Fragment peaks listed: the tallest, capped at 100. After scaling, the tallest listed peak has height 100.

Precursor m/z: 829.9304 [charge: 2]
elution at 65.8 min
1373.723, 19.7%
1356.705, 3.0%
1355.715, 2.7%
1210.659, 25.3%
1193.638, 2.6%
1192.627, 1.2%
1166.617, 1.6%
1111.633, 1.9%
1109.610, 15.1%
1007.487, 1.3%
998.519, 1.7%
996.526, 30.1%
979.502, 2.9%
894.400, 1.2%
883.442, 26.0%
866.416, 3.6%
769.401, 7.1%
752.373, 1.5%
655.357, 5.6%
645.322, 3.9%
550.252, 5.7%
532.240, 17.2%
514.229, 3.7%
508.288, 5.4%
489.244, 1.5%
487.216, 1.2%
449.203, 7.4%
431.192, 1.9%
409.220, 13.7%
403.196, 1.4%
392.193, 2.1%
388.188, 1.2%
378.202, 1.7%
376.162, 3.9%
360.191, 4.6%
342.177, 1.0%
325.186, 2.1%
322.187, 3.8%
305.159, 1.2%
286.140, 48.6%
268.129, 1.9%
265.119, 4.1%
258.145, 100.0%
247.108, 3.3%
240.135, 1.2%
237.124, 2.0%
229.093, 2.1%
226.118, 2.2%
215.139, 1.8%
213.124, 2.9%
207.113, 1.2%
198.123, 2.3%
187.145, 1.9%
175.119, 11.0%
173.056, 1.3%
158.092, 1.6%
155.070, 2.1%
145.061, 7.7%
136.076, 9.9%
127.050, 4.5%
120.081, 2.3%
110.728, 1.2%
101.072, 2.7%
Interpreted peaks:
y1 +R 175.119
y2 +F 322.187
y3 +S 409.220
y4 +V 508.288
y5 +F 655.357
y6 +N 769.401
y7 +N 883.442
y8 +L 996.526
y9 +L 1109.610
y10 +T 1210.659
y11 +Y 1373.723
b1 +(cam)-D 173.056
b2 +L 286.140
b3 +Y 449.203
b4 +T 550.252
y1-NH3 158.092
y2-NH3 305.159
y3-NH3 392.193
y6-NH3 752.373
y7-NH3 866.416
y8-NH3 979.502
y10-NH3 1193.638
y11-H2O 1355.715
y11-NH3 1356.705
b2-H2O 268.129
b3-H2O 431.192
b4-H2O 532.240
b5-H2O 645.322
a1 145.061
a2 258.145
internal TL-CO 187.145
internal TL 215.139
internal NN 229.093
internal YT-CO 237.124
internal YT-H2O 247.108
internal YT 265.119
internal LNN 342.177
internal LYT-H2O 360.191
internal NNF 376.162
internal LYT 378.202
internal LNNF 489.244
immonium F 120.081
immonium Y 136.076
Suggested sequence: (cam)-DLYTLLNNFVSFR
Conf.: 80%
Next best: D(cam)LYTLLNNFVSFR - 10%
These differ only in where the modification sits.

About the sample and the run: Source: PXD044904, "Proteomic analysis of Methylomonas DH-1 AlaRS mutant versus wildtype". Species: Methylomonas sp. The study asks why a single-point mutation (L219M) in alanyl-tRNA synthetase raises lactate tolerance in the methanotroph Methylomonas sp. DH-1. Whole-cell proteomes of strains carrying wild-type AlaRS or AlaRS L219M were compared under normal growth and lactate stress. The sample: strain: DH-1; material: cells; medium: nitrate mineral salts medium with 20% methane. The enzyme used for digestion was trypsin. Recorded with HCD fragmentation (instrument: Q Exactive Plus).